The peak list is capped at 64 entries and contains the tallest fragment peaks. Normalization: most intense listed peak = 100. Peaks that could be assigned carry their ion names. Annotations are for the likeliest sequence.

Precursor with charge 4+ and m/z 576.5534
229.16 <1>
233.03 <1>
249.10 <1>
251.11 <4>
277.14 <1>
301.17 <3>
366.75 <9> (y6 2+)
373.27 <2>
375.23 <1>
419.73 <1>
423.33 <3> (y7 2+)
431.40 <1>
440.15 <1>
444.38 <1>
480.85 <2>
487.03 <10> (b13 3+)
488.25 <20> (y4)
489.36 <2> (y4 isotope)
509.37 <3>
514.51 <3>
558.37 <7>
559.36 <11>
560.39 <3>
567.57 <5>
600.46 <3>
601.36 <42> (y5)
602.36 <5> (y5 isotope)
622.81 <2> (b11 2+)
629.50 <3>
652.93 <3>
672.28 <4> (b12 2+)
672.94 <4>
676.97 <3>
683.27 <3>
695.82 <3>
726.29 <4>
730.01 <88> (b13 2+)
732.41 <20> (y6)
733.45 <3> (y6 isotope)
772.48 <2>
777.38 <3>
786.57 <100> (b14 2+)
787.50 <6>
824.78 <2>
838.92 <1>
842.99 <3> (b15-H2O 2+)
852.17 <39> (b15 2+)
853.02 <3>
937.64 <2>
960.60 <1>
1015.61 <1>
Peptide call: TVQDIK(+8)DHVEAVDIMLDAFK(+8)
Certainty: 0.90
Mods: a heavy SILAC label on K6 and a heavy SILAC label on K20; Matched intensity: 78%; Protein's organism: Staphylococcus aureus; Observed mass: 2302.184 Da

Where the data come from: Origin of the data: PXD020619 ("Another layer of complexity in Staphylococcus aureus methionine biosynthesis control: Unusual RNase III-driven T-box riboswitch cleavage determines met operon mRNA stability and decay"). The analysed material came from Staphylococcus aureus subsp. aureus str. Newman. The sample: strain: Newman; material: cells; medium: chemically defined medium without methionine; treatment: methionine addition after methionine deprivation; dose: 10 mM methionine. Digestion enzyme: trypsin. Fragment tolerance: 0.5 m/z.